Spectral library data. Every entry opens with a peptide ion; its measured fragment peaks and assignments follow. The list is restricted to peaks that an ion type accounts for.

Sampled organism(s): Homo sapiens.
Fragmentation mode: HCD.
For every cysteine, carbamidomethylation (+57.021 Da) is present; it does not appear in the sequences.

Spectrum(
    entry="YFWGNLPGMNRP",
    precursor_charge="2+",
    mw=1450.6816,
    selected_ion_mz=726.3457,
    mz_array=np.array([671.326, 159.091, 955.475, 283.143, 136.075, 1141.552, 120.081, 358.149, 784.409, 574.275, 898.452, 311.137, 654.297, 556.263, 554.239, 200.139, 471.232, 244.108, 781.360, 334.153, 228.134, 285.155, 386.212]),
    intensity_array=np.array([100, 42, 39, 34, 33, 28, 25, 13, 12, 11, 11, 10, 6, 6, 5, 4, 4, 4, 4, 3, 3, 3, 3]),
    ann=["y6", "W immonium", "y9", "a2", "Y immonium", "y10", "F immonium", "int WGN", "y7", "y5", "y8", "b2", "y6-NH3", "int PGMNR", "b4", "int NL-CO", "int WGNL", "int WG", "b6", "int FW", "int NL", "int GNL", "y3"]
)
Confidence in the match: firm, 99%

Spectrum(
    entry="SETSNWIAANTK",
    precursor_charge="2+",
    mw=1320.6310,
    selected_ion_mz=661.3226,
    mz_array=np.array([504.281, 617.366, 217.083, 189.088, 248.162, 129.103, 433.244, 159.093, 147.114, 803.447, 345.179, 362.207, 130.087, 300.120, 318.131, 230.152, 486.268, 1105.573, 301.131, 216.100, 285.121, 1004.527, 600.337, 199.073, 487.255, 917.491, 303.133]),
    intensity_array=np.array([100, 68, 62, 56, 50, 47, 39, 31, 28, 27, 27, 27, 22, 17, 14, 14, 14, 13, 13, 12, 7, 6, 6, 6, 6, 6, 6]),
    ann=["y5", "y6", "b2", "a2", "y2", "y1-H2O", "y4", "W immonium", "y1", "y7", "y3-NH3", "y3", "y1-NH3", "b3-H2O", "b3", "y2-H2O", "y5-H2O", "y10", "int NW", "int NT", "int TSN-H2O", "y9", "y6-NH3", "b2-H2O", "y5-NH3", "y8", "int TSN"]
)
Confidence in the match: good, 90%

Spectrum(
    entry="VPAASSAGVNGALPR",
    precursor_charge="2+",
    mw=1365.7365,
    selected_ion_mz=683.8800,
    mz_array=np.array([1028.546, 783.452, 634.340, 1170.618, 1099.581, 941.514, 240.134, 197.129, 854.475, 627.359, 169.097, 272.172, 169.133, 339.205, 268.165, 426.235, 311.207, 625.836, 141.102, 385.253, 175.119, 327.166, 129.065]),
    intensity_array=np.array([100, 80, 62, 59, 51, 43, 40, 36, 35, 32, 31, 29, 29, 14, 13, 11, 10, 9, 9, 9, 8, 7, 4]),
    ann=["y11", "y8", "y14++", "y13", "y12", "y10", "int PAA", "b2", "y9", "y6", "int PA", "y2", "a2", "b4", "b3", "b5", "a4", "y14-NH3++", "int PA-CO", "y3", "y1", "int PAAS", "int AG"]
)
Confidence in the match: firm, 99%

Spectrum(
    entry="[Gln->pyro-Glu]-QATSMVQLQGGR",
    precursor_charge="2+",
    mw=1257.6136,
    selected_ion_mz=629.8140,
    mz_array=np.array([757.430, 658.362, 353.145, 530.304, 371.156, 289.162, 417.220, 484.185, 175.119, 641.338, 888.468, 284.125, 502.199, 104.053, 228.134, 343.162, 158.092, 400.193, 232.141, 183.076, 219.079, 975.498, 101.071, 266.113, 155.082, 740.402, 399.210, 242.149, 191.084, 112.087, 272.134, 513.279]),
    intensity_array=np.array([100, 99, 96, 59, 57, 51, 40, 34, 26, 26, 21, 16, 15, 15, 15, 12, 12, 10, 9, 9, 7, 7, 7, 7, 7, 6, 6, 6, 6, 3, 3, 3]),
    ann=["y7", "y6", "b4-H2O", "y5", "b4", "y3", "y4", "b5-H2O", "y1", "y6-NH3", "y8", "b3", "b5", "M immonium", "int VQ", "a4", "y1-NH3", "y4-NH3", "y2", "b2", "int SM", "y9", "Q immonium", "b3-H2O", "a2", "y7-NH3", "y4-H2O", "int QL", "int SM-CO", "R-NH3 immonium", "y3-NH3", "y5-NH3"]
)
Confidence in the match: firm, 99%